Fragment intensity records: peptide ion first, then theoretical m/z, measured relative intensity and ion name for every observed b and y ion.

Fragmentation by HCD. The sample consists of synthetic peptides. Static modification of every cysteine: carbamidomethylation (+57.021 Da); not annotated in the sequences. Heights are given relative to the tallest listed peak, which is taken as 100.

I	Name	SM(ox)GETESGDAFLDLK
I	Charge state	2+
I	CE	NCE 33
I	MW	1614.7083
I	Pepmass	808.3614
mass, Relative intensity, label
147.113, 49, y1
235.075, 100, b2
260.197, 65, y2
292.096, 48, b3
375.224, 42, y3
421.139, 29, b4
488.308, 40, y4
635.376, 33, y5
706.413, 41, y6
821.440, 10, y7
878.462, 48, y8
965.494, 71, y9
1094.536, 42, y10
1195.584, 68, y11
1324.627, 10, y12
1381.648, 50, y13
//

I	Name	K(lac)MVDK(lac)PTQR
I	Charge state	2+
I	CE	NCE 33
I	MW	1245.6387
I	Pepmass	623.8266
mass, Relative intensity, label
175.119, 52, y1
332.164, 33, b2
351.201, 4, y5++
404.225, 2, y3
422.218, 2, b6++
431.232, 15, b3
501.278, 50, y4
546.259, 3, b4
701.394, 68, y5
746.375, 3, b5
816.421, 60, y6
915.489, 100, y7
1046.530, 37, y8
//

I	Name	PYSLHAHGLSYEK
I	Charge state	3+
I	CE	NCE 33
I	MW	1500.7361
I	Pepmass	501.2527
mass, Relative intensity, label
147.113, 100, y1
261.123, 29, b2
276.155, 46, y2
299.653, 40, b5++
320.171, 13, y5++
348.155, 29, b3
403.701, 13, b7++
417.211, 27, y7++
432.212, 19, b8++
439.219, 24, y3
452.730, 13, y8++
461.239, 11, b4
488.754, 13, b9++
521.259, 79, y9++
526.251, 39, y4
532.270, 25, b10++
577.801, 20, y10++
598.298, 42, b5
621.317, 64, y11++
639.335, 15, y5
669.336, 13, b6
696.356, 97, y6
702.849, 89, y12++
806.394, 6, b7
833.415, 93, y7
863.416, 10, b8
904.452, 95, y8
976.500, 5, b9
1041.511, 34, y9
1063.532, 7, b10
1154.595, 5, y10
//

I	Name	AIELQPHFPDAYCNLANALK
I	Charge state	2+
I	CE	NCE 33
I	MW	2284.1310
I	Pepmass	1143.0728
mass, Relative intensity, label
147.113, 22, y1
185.128, 65, b2
260.197, 21, y2
314.171, 100, b3
331.234, 15, y3
427.255, 25, b4
445.277, 19, y4
516.314, 16, y5
555.314, 8, b5
629.398, 5, y6
675.330, 4, y12++
743.441, 6, y7
748.864, 9, y13++
789.425, 21, b7
817.393, 7, y14++
828.877, 4, b14++
865.920, 25, y15++
885.419, 9, b15++
903.472, 16, y8
936.494, 31, b8
1013.478, 8, b18++
1066.535, 10, y9
1137.572, 17, y10
1148.573, 6, b10
1219.611, 5, b11
1252.599, 4, y11
1349.652, 92, y12
1382.674, 8, b12
1496.720, 31, y13
1633.779, 8, y14
1730.832, 37, y15
1769.832, 5, b15
//

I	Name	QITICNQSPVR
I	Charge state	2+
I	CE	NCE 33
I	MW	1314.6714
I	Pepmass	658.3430
mass, Relative intensity, label
175.119, 14, y1
242.150, 1, b2
343.198, 1, b3
371.240, 11, y3
586.331, 24, y5
616.312, 6, b5
700.374, 100, y6
//